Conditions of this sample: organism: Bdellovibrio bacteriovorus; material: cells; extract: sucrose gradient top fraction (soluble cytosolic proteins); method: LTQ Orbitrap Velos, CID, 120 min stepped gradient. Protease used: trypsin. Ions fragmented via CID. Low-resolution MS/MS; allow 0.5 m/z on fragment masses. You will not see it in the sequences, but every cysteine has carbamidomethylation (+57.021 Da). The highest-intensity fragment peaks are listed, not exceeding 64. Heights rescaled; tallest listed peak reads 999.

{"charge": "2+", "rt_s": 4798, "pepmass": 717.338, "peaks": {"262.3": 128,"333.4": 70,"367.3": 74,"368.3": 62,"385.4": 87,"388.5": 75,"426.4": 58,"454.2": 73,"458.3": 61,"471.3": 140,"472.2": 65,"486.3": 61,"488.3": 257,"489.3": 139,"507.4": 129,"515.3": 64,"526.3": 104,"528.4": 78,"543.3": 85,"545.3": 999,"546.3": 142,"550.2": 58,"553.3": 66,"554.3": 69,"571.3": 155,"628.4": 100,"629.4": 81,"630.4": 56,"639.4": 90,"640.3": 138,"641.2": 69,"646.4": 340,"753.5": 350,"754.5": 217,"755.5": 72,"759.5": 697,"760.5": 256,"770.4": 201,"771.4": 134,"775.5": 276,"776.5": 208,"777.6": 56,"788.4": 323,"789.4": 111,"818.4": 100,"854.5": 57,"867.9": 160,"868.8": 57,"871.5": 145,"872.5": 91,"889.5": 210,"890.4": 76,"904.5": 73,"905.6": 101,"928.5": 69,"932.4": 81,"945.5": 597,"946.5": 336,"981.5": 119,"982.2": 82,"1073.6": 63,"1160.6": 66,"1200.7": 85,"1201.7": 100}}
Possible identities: {"SGESQWITGPESR": "very strong, 99%"}
Mods: none
Calculated mass: 1432.6583 Da
Matched intensity: 52%
Bond coverage: 8 of 12
Neutral mass: 1432.661 Da
Assignments: 262.3 y2, 488.3 y4, 545.3 y5, 646.4 y6, 759.5 y7, 945.5 y8, 1073.6 y9, 1160.6 y10, 489.3 b5, 788.4 b7, 889.5 b8, 628.4 y6-H2O, 770.4 b7-H2O, 871.5 b8-H2O, 471.3 y4-NH3 or b5-H2O, 546.3 y5 M+1, 760.5 y7 M+1, 789.4 b7 M+1, 872.5 b8-H2O M+1, 890.4 b8 M+1